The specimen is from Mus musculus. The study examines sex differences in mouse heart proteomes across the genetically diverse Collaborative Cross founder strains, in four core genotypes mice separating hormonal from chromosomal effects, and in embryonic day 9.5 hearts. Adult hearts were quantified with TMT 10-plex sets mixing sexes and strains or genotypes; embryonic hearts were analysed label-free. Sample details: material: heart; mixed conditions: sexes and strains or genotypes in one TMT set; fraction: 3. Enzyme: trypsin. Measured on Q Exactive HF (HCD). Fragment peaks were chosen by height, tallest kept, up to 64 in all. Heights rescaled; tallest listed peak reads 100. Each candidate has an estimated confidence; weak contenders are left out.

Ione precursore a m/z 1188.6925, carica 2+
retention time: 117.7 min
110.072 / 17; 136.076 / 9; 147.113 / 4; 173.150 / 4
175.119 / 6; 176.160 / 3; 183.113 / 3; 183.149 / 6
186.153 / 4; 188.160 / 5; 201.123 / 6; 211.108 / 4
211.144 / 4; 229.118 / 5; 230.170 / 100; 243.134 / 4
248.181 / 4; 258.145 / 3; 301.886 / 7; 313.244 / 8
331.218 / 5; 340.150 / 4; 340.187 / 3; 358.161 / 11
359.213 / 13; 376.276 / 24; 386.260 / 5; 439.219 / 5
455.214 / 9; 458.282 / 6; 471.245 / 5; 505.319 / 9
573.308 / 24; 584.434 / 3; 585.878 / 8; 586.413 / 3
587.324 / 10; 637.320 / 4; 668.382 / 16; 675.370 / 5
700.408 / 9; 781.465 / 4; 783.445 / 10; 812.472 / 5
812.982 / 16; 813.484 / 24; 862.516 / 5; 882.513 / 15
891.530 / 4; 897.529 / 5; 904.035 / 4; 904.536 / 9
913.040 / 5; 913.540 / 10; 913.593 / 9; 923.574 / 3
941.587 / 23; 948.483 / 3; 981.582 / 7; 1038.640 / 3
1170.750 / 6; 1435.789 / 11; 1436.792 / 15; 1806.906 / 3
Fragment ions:
376.28 → y_1 +K[TMT6plex]
505.32 → y_2 +E
668.38 → y_3 +Y
781.47 → y_4 +I
882.51 → y_5 +T
981.58 → y_6 +V
1435.79 → y_10
229.12 → b_2 +EV
358.16 → b_3 +E
471.25 → b_4 +L
941.59 → b_6 +LK[TMT6plex]
1038.64 → b_7 +P
211.11 → b_2-H2O
340.15 → b_3-H2O
923.57 → b_6-H2O
201.12 → a_2
913.59 → a_6
340.19 → internal-PIE
455.21 → internal-PIED
584.43 → internal-LLK[TMT6plex]
136.08 → imm(Y)
230.17 → intact tag
1436.79 → y_10 M+1
Match: EVELLK[TMT6plex]PIEDVTIYEK[TMT6plex]
Reliability: very high
Chemical formula: C104[13C]8H184N20[15N]2O33
Monoisotopic mass: 2375.3605 Da
Backbone bonds with an ion: 11 of 15
From protein: Titin (Ttn, A2ASS6)
Protein's organism: Mus musculus